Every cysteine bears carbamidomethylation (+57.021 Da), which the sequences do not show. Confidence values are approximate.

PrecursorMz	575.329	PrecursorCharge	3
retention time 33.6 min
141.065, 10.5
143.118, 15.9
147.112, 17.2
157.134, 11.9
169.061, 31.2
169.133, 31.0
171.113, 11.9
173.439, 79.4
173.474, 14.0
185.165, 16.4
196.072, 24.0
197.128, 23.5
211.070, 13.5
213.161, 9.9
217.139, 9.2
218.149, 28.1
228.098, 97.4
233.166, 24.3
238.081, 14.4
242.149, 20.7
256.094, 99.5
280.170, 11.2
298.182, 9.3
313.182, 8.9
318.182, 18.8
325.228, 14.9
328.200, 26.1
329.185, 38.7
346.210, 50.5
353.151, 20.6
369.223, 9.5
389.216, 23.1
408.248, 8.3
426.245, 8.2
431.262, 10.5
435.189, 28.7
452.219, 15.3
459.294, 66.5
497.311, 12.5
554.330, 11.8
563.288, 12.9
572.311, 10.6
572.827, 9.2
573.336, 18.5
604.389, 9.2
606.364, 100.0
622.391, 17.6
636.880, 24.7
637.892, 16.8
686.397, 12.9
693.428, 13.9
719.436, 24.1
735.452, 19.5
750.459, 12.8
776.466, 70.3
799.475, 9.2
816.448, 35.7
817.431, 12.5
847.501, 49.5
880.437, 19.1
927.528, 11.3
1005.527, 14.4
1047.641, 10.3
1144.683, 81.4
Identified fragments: y1 +K (147.112), y2 +A (218.149), y3 +Q (346.210), y4 +I (459.294), y5 +F (606.364), y6 +L (719.436), y7 +G (776.466), y8 +A (847.501), y11 +PSL (1144.683), y12^2+ +K (636.880), b2 +[+26.0157]-DN (256.094), b3 +P (353.151), b4 +V (452.219), b10 (1005.527), y3-H2O (328.200), y3-NH3 (329.185), b2-H2O (238.081), b4-NH3 (435.189), b5-NH3 (563.288), a2 (228.098), internal GL-CO (143.118), internal PV-CO (169.133), internal GL (171.113), internal PV (197.128), internal IQ (242.149), internal GLF (318.182), internal FIQ (389.216), internal PVKPSL (622.391)
Top candidate: [+26.0157]-DNPVKPSLAGLFIQAK
Confidence: 0.85
Next best: n/a
Modifications: an acetaldehyde adduct on the N-terminus
Intensity explained: 65%
Order not shown by the fragments: D1-N2, P6-L8

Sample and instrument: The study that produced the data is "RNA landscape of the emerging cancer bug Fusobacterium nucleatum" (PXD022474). organism=Fusobacterium nucleatum subsp. nucleatum ATCC 23726. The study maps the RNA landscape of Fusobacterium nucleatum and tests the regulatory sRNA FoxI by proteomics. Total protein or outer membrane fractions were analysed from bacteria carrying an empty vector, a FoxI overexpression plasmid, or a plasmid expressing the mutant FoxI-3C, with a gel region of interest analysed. Sample conditions: strain: ATCC 23726. The proteins were cleaved with trypsin. Acquired on Orbitrap Fusion with HCD.